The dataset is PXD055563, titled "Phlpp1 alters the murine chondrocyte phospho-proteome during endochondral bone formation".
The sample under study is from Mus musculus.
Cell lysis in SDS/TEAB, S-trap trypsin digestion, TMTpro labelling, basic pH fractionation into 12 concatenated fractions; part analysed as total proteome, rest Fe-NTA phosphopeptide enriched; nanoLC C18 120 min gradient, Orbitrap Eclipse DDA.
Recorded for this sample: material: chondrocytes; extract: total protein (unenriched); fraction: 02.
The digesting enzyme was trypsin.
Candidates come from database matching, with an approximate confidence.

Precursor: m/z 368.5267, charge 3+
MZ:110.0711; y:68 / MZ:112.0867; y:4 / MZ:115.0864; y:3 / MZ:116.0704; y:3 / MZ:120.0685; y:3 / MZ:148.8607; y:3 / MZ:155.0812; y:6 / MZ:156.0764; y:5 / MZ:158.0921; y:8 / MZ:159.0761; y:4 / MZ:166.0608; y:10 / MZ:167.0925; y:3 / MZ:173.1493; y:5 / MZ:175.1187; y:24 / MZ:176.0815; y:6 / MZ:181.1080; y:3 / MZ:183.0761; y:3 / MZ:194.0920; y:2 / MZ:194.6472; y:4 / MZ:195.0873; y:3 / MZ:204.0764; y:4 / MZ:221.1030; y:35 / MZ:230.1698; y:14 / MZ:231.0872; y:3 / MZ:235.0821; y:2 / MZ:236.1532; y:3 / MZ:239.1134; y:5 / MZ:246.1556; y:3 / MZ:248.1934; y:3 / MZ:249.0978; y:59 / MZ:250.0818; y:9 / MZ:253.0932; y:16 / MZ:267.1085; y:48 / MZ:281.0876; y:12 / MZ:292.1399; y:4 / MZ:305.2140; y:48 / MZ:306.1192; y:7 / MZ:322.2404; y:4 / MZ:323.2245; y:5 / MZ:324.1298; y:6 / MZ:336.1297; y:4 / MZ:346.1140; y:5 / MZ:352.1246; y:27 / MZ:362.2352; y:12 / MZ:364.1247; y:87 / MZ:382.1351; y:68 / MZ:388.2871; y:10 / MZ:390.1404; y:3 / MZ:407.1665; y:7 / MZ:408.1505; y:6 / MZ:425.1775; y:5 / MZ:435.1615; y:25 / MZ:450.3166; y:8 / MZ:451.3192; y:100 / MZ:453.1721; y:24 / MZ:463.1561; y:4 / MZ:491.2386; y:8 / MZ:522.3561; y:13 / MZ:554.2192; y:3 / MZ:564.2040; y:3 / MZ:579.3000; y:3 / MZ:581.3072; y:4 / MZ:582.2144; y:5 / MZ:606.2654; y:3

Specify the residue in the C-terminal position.
Lysine [K].

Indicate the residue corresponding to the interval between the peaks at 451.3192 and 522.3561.
The peaks are 71.0369 apart, matching alanine (A) with residue mass 71.0371.

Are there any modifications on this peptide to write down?
Yes (a TMTpro tag on K7).

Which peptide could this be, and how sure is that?
EHDAEAK[TMTpro] [98%]

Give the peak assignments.
451.32 y1, 522.36 y2, 267.11 b2, 382.14 b3, 453.17 b4, 582.21 b5, 249.10 b2-H2O, 364.12 b3-H2O, 435.16 b4-H2O, 564.20 b5-H2O, 239.11 a2, 425.18 a4, 554.22 a5, 253.09 int HD, 324.13 int HDA, 110.07 imm H, 305.21 intact tag

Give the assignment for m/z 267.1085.
The identity of the m/z 267.1085 peak is b2: the first 2 residues (EH), charge 1+.

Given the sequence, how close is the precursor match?
The computed m/z is 368.5266; the error is therefore +0.3 ppm.

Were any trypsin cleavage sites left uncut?
Zero.